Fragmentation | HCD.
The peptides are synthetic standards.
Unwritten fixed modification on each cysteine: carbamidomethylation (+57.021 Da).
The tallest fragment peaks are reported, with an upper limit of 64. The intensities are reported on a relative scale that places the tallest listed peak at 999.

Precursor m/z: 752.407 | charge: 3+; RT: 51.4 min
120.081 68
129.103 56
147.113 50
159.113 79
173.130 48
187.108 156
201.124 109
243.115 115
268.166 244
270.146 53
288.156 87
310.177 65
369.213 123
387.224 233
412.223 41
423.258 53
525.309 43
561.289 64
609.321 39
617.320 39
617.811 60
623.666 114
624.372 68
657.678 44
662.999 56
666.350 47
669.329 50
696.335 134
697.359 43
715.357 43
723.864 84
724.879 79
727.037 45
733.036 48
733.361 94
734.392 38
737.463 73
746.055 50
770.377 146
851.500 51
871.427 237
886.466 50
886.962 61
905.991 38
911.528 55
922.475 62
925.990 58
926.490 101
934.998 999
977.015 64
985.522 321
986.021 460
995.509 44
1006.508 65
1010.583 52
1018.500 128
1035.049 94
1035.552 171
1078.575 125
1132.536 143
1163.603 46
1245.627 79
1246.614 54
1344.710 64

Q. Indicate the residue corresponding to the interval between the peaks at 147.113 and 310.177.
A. Observed 163.064, residue mass 163.063, matched to tyrosine (Y).

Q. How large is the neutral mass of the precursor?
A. Applying (m/z − 1.00728) × 3 yields 2254.199 Da.

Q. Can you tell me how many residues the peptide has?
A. Its length is 20 residues.

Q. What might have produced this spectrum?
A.
#1 VSVTPGEKIVLNFTTMDLYK (prob. 99%)

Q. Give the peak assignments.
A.
m/z 934.998: y16^2
m/z 986.021: y17^2 iso1
m/z 985.522: y17^2
m/z 268.166: b3-H2O
m/z 871.427: y7
m/z 387.224: b4
m/z 1035.552: y18^2 iso1
m/z 187.108: b2
m/z 770.377: y6
m/z 1132.536: y9
m/z 1018.500: y8
m/z 1078.575: y19^2
m/z 369.213: b4-H2O
m/z 201.124: internal VT
m/z 926.490: y16-NH3^2
m/z 1035.049: y18^2
m/z 288.156: internal SVT
m/z 159.113: a2
m/z 1245.627: y10
m/z 624.372: internal PGEKIV
m/z 120.081: immonium F
m/z 310.177: y2
m/z 977.015: y17-NH3^2
m/z 1344.710: y11
m/z 886.962: y15^2 iso1
m/z 925.990: y16-H2O^2
m/z 129.103: y1-H2O
m/z 911.528: b9
m/z 270.146: internal SVT-H2O
m/z 423.258: y3
m/z 1010.583: b10
m/z 669.329: y5
m/z 147.113: y1
m/z 886.466: y15^2
m/z 173.130: internal VT-CO
m/z 412.223: internal PGEK

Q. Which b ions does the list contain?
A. b2, b4, b9 and b10.